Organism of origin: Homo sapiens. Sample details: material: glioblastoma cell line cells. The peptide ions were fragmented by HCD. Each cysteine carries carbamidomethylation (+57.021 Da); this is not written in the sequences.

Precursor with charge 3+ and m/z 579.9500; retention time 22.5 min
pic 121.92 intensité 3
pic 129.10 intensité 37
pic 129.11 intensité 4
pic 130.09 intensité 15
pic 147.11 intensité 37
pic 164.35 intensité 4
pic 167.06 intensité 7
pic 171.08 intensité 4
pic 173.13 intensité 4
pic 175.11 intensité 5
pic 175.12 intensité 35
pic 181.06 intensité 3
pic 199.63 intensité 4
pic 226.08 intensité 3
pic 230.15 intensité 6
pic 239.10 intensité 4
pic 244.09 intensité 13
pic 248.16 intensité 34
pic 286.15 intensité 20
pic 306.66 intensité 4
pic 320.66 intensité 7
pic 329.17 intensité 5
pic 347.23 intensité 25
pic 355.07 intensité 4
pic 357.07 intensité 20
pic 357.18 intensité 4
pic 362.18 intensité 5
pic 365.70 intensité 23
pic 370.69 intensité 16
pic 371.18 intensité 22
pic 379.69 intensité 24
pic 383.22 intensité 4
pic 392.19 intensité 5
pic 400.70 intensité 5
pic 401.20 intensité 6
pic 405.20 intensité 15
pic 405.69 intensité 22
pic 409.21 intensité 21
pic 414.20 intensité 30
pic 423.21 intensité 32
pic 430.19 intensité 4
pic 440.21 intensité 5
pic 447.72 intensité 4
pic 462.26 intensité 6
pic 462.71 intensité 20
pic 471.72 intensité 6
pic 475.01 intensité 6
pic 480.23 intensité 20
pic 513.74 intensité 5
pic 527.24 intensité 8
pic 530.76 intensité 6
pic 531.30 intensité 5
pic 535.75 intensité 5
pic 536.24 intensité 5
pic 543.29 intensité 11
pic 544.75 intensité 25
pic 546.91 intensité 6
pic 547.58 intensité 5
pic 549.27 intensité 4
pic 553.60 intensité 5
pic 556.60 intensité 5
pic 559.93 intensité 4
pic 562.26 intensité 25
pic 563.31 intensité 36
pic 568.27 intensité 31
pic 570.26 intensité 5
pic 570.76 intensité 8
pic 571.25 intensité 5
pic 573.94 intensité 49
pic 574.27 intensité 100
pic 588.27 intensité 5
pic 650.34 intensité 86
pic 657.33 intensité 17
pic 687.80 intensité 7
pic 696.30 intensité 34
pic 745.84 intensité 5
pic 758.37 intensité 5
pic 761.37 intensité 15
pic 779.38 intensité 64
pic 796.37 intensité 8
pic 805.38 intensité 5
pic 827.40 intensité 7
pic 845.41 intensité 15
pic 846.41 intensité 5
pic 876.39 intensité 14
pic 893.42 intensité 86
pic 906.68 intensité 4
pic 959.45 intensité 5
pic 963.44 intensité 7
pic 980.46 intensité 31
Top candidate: KREENTSNESTDVTK (99%)
Modified residues: none
Calculated monoisotopic mass: 1736.8177 Da
Precursor error: +6.0 ppm
Identified fragments:
y1-H2O: 129.10
y1-NH3: 130.09
y1: 147.11
internal EN-H2O: 226.08
y2-H2O: 230.15
internal EN: 244.09
y2: 248.16
internal RE: 286.15
b5-NH3++: 320.66
b5++: 329.17
y3: 347.23
b6-H2O++: 370.69
b6-NH3++: 371.18
b6++: 379.69
b7-H2O++: 414.20
b7++: 423.21
y4: 462.26
b8-NH3++: 471.72
b8++: 480.23
b9-H2O++: 535.75
b9-NH3++: 536.24
b4: 543.29
b9++: 544.75
y5: 563.31
p-H2O+++: 573.94
p-NH3+++: 574.27
b10++: 588.27
y6: 650.34
b5: 657.33
b12-NH3++: 687.80
b12++: 696.30
b13++: 745.84
b6: 758.37
y7-H2O: 761.37
y7: 779.38
b14++: 796.37
b7-H2O: 827.40
b7: 845.41
y8-NH3: 876.39
y8: 893.42
b8: 959.45
y9: 980.46